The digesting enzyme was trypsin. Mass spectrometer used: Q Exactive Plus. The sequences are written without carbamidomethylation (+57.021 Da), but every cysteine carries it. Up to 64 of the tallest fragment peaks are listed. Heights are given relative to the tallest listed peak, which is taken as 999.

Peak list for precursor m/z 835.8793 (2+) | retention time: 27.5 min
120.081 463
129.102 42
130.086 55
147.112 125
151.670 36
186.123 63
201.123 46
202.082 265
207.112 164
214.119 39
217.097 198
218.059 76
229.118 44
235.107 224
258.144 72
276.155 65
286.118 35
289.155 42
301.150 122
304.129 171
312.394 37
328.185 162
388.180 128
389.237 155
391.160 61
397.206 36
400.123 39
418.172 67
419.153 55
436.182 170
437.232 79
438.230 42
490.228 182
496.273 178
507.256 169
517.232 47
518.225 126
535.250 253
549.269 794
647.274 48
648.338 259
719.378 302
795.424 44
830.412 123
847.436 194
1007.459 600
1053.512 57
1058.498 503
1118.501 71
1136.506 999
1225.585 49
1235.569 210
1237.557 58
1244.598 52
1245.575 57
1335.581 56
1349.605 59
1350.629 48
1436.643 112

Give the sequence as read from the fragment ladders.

For precursor m/z 835.8793 and charge 2+: neutral mass 1669.744 Da.

Beginning at water plus a proton (19.018), read the y ions from the C-terminus:
y1 147.112: +128.094 = K
y2 276.155: +129.043 = E
y3 389.237: +113.082 = L/I
y4 549.269: +160.032 = C(+57.02)
y5 648.338: +99.069 = V
y6 719.378: +71.040 = A
y7 847.436: +128.058 = Q
y8 1007.459: +160.023 = C(+57.02)
y9 1136.506: +129.047 = E
y10 1235.569: +99.063 = V
y11 1349.605: +114.036 = N
y12 1436.643: +87.038 = S
The whole peptide (MH+) lies 234.11 above the last y ion, matching a gap consistent with A + Y, or F + S, or H + P

b-ion series, N-terminus onward, starting at 1.007 (a proton):
b2 235.107: +234.100 = a gap consistent with A + Y, or F + S, or H + P
b4 436.182: +201.075 = a gap consistent with N + S
b5 535.250: +99.068 = V

These singly charged ions give only part of the sequence: [234.100]SNVECQAVCLEK. L stands for leucine or isoleucine, which have the same mass.

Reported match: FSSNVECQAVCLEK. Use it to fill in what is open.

234.100 = FS (calculated 234.100)
The peptide's calculated mass is 1669.744 Da.

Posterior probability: 99%
Marked peaks:
147.112  y1
276.155  y2
389.237  y3
549.269  y4
648.338  y5
719.378  y6
847.436  y7
1007.459  y8
1136.506  y9
1235.569  y10
1349.605  y11
1436.643  y12
235.107  b2
436.182  b4
535.250  b5
129.102  y1-18
130.086  y1-17
258.144  y2-18
830.412  y7-17
1118.501  y9-18
217.097  b2-18
304.129  b3-18
418.172  b4-18
419.153  b4-17
517.232  b5-18
518.225  b5-17
647.274  b6-17
207.112  a2
507.256  a5
186.123  internal-NV-28
201.123  internal-VE-28
202.082  internal-SN
214.119  internal-NV
229.118  internal-VE
301.150  internal-SNV
388.180  internal-SSNV
120.081  Imm-F